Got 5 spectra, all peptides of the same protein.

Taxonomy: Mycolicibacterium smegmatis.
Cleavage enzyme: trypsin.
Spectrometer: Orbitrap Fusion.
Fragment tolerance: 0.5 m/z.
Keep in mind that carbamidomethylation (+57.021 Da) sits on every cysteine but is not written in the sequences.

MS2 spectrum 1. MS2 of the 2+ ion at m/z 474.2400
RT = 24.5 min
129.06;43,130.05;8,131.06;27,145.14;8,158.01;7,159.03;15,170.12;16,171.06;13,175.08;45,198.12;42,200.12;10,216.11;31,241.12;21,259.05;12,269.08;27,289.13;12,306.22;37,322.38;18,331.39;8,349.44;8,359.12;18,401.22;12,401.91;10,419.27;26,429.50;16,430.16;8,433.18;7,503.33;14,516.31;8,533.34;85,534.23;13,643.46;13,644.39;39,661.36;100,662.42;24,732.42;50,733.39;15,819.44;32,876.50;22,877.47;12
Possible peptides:
1) AGSAQNLMR (0.99)
Marked peaks:
175.08	y1
306.22	y2
419.27	y3
533.34	y4
661.36	y5
331.39	y5^2
732.42	y6
819.44	y7
876.50	y8
129.06	b2
216.11	b3
158.01	y1-NH3
289.13	y2-NH3
401.22	y3-H2O
516.31	y4-NH3
644.39	y5-NH3
198.12	b3-H2O
269.08	b4-H2O
534.23	y4 isotope
662.42	y5 isotope
733.39	y6 isotope
877.47	y8 isotope

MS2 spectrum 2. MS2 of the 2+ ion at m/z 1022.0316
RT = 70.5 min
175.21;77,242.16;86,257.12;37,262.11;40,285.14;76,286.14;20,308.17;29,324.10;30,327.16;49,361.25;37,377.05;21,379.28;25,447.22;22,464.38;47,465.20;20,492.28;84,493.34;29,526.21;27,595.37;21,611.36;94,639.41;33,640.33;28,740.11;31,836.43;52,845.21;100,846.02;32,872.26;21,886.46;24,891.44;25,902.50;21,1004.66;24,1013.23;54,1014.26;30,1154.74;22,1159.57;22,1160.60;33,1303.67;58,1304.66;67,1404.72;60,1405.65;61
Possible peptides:
1) LAGIHFTGSTATFQHLWR (0.99)
Marked peaks:
175.21	y1
361.25	y2
611.36	y4
886.46	y6
1159.57	y9
1303.67	y11
1404.72	y12
845.21	y14^2
242.16	b3
492.28	b5
639.41	b6
1304.66	b13
1013.23	precursor-H2O^2
493.34	b5 isotope
1405.65	y12 isotope

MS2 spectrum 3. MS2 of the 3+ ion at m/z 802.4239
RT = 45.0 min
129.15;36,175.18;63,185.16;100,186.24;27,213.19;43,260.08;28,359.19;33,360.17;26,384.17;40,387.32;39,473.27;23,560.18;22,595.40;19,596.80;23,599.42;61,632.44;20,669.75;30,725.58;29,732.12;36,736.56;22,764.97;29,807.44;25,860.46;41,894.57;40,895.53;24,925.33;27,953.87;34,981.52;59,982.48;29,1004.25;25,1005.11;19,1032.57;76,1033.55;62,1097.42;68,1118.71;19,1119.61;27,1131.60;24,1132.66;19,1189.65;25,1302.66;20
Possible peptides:
1) LVGETGGKDFVLAHSSAHPDVLR (0.99)
Marked peaks:
175.18	y1
387.32	y3
599.42	y5
736.56	y6
807.44	y7
894.57	y8
981.52	y9
1118.71	y10
560.18	y10^2
1189.65	y11
595.40	y11^2
1302.66	y12
925.33	y17^2
953.87	y18^2
1004.25	y19^2
669.75	y19^3
1097.42	y21^2
732.12	y21^3
764.97	y22^3
213.19	b2
185.16	a2
895.53	y8 isotope
982.48	y9 isotope

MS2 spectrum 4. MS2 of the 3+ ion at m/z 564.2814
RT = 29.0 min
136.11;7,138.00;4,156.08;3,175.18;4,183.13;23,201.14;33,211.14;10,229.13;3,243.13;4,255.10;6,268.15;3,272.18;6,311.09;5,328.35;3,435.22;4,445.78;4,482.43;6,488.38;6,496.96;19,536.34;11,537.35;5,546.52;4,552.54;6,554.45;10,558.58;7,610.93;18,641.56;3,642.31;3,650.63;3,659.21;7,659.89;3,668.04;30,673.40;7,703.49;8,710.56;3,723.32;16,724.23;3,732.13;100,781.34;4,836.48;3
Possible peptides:
1) EVGANIDRYHTYPR (0.99)
Marked peaks:
175.18	y1
272.18	y2
435.22	y3
536.34	y4
673.40	y5
836.48	y6
496.96	y7^2
554.45	y8^2
610.93	y9^2
668.04	y10^2
703.49	y11^2
732.13	y12^2
781.34	y13^2
229.13	b2
710.56	b12^2
211.14	b2-H2O
268.15	b3-H2O
201.14	a2
723.32	y12-H2O^2 or y12-NH3^2
136.11	imm Y
537.35	y4 isotope

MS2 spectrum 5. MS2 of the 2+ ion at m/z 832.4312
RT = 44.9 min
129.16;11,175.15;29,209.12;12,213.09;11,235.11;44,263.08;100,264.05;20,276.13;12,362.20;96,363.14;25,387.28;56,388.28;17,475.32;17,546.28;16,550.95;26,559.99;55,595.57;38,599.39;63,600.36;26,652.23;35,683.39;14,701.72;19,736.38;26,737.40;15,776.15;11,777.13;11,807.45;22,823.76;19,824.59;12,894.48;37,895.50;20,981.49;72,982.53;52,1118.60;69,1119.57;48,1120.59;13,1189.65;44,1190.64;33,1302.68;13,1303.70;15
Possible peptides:
1) DFVLAHSSAHPDVLR (0.99)
Marked peaks:
175.15	y1
387.28	y3
599.39	y5
736.38	y6
807.45	y7
894.48	y8
981.49	y9
1118.60	y10
559.99	y10^2
1189.65	y11
595.57	y11^2
1302.68	y12
652.23	y12^2
701.72	y13^2
263.08	b2
362.20	b3
475.32	b4
546.28	b5
683.39	b6
550.95	y10-H2O^2
235.11	a2
823.76	precursor-H2O^2
363.14	b3 isotope
388.28	y3 isotope
600.36	y5 isotope
737.40	y6 isotope
895.50	y8 isotope
982.53	y9 isotope
1119.57	y10 isotope
1190.64	y11 isotope

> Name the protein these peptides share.
L-glutamate gamma-semialdehyde dehydrogenase (rocA, I7GET1).

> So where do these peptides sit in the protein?
LAGIHFTGSTATFQHLWR (258-275), EVGANIDRYHTYPR (276-289), LVGETGGKDFVLAHSSAHPDVLR (290-312), DFVLAHSSAHPDVLR (298-312), AGSAQNLMR (510-518).

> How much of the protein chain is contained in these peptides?
64/542 residues (12%).